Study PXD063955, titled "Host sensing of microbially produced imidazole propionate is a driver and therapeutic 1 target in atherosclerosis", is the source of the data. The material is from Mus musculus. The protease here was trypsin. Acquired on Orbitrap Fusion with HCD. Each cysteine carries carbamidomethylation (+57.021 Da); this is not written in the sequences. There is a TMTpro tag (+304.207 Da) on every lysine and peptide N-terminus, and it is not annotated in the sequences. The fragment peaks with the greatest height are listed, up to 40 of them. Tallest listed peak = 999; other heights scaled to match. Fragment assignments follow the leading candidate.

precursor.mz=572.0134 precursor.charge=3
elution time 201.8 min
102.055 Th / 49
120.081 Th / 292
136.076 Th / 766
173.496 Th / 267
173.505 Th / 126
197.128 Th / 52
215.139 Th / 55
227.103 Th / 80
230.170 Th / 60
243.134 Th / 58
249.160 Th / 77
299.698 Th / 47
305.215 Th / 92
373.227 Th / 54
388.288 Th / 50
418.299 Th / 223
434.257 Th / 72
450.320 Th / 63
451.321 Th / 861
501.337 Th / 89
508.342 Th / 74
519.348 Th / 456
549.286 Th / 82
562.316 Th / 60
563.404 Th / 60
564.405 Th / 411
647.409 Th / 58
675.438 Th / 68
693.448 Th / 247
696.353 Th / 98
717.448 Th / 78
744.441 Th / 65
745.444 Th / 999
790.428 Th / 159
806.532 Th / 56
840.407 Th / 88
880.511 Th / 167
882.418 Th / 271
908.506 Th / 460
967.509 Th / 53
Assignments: 102.055 (imm E), 136.076 (imm Y), 215.139 (internal LE-CO), 227.103 (internal PE), 243.134 (internal LE), 305.215 (whole tag), 418.299 (b1), 451.321 (y1), 501.337 (b2-H2O), 519.348 (b2), 564.405 (y2), 675.438 (y3-H2O), 693.448 (y3), 717.448 (a4), 745.444 (b4), 806.532 (y4), 880.511 (a5), 908.506 (b5)
ID: LTPEYLELK (confidence 99%)
Calculated monoisotopic mass: 1713.0210 Da
Explained intensity: 70%
Bonds covered: 7 of 8
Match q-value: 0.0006
Protein match: Erlin-1 (Erlin1, Q91X78)
Location: 278-286
Protein's organism: Mus musculus
Order not fixed by the main ion series: P3-E4